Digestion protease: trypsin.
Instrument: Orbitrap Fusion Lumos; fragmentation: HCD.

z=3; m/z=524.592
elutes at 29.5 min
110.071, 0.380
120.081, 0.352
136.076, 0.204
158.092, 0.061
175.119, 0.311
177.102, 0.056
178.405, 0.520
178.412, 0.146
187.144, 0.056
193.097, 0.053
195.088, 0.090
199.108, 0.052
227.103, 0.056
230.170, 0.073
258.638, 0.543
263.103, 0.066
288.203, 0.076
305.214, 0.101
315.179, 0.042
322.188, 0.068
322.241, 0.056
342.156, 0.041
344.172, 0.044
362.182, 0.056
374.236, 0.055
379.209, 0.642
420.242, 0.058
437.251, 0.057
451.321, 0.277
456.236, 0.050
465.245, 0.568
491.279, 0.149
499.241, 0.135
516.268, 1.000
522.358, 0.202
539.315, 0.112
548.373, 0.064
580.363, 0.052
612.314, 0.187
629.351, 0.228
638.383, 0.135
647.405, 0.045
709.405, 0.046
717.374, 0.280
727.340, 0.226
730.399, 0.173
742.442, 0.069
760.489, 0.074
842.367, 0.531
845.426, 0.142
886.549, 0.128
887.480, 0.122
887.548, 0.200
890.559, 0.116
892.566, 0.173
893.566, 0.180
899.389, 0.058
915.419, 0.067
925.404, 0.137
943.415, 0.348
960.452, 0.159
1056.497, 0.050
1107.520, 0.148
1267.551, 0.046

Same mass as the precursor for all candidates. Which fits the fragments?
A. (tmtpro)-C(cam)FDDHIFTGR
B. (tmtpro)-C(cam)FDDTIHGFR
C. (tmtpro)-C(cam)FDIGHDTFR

The peptide is (tmtpro)-C(cam)FDDTIHGFR (B). Matched fragment ions of the b and y series: 9 for A, 17 for B and 8 for C.

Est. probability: 0.99
Fragment annotation: 110.071 -> immonium H, 120.081 -> immonium F, 158.092 -> y1-NH3, 175.119 -> y1, 195.088 -> internal HG, 258.638 -> y4^2, 263.103 -> internal FD, 305.214 -> cleaved tag, 315.179 -> y5^2, 322.188 -> y2, 342.156 -> internal HGF, 362.182 -> y3-NH3, 379.209 -> y3, 437.251 -> a1, 465.245 -> b1, 499.241 -> y4-NH3, 516.268 -> y4, 612.314 -> b2, 629.351 -> y5, 727.340 -> b3, 730.399 -> y6, 842.367 -> b4, 845.426 -> y7, 915.419 -> a5, 925.404 -> b5-H2O, 943.415 -> b5, 960.452 -> y8, 1056.497 -> b6, 1107.520 -> y9